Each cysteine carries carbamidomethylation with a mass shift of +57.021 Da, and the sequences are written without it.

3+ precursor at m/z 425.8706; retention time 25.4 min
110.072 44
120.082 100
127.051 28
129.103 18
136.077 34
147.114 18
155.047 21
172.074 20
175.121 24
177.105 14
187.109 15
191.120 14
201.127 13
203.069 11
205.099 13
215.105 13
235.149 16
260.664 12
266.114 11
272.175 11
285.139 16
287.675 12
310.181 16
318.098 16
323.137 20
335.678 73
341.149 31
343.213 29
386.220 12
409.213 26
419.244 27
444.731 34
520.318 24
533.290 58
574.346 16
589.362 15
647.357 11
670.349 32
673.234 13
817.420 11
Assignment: DSMHSDIFPAR (confidence 25%)
Fragment annotation: {"imm. H": 110.072, "imm. F": 120.082, "y1": 175.121, "b2": 203.069, "y3": 343.213, "b6": 673.234}

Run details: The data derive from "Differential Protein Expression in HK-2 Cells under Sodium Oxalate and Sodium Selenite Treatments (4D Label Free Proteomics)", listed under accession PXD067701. Origin (species): Homo sapiens. Enzyme used for proteolysis: trypsin. Which instrument and fragmentation? Q Exactive and HCD.